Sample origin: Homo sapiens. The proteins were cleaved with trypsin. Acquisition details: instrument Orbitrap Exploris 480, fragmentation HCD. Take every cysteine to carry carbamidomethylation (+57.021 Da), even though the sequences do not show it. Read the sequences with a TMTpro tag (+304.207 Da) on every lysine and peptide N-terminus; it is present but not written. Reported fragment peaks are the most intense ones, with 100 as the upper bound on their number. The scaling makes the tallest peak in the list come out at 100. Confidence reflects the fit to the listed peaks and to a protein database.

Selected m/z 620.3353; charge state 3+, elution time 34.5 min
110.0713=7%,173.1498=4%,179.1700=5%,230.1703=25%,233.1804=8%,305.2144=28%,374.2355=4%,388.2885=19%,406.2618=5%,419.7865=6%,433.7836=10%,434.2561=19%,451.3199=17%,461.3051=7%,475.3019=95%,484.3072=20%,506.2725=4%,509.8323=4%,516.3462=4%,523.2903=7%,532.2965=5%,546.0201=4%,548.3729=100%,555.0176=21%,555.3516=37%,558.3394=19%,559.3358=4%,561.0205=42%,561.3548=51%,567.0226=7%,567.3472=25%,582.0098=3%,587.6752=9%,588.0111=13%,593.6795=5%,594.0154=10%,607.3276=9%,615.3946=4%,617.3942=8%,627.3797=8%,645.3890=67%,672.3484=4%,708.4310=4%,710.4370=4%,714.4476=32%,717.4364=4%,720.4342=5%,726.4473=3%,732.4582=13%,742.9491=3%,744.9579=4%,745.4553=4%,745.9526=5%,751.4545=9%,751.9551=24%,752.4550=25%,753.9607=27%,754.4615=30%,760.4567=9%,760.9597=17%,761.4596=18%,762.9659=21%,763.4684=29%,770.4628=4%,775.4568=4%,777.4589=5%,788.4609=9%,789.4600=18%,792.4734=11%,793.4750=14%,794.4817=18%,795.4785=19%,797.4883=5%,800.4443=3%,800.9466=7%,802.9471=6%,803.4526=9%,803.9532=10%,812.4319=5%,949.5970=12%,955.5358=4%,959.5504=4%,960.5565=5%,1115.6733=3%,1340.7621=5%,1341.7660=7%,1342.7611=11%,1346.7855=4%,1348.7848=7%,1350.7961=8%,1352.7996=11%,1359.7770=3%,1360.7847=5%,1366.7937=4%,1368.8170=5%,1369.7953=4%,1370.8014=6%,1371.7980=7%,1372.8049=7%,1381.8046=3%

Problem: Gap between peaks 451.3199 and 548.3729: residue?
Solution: The gap comes to 97.0530. The residue that fits is proline (P), residue mass 97.0528.

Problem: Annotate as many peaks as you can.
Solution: 451.3199 = y(1) +K, 548.3729 = y(2) +P, 812.4319 = y(4) +PS[Phospho], 434.2561 = b(1) +E, 433.7836 = b(2)^2 +K, 617.3942 = y(3)-98, 714.4476 = y(4)-98, 949.5970 = b(3)-98, 475.3019 = b(3)-98^2, 607.3276 = b(5)-98^2, 406.2618 = a(1), 587.6752 = precursor-98^3, 305.2144 = tag ion, 588.0111 = precursor-98^3 13C

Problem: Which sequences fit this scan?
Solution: EKT[Phospho]PS[Phospho]PK - near certain

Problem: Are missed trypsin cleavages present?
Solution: 1, C-terminal to K2.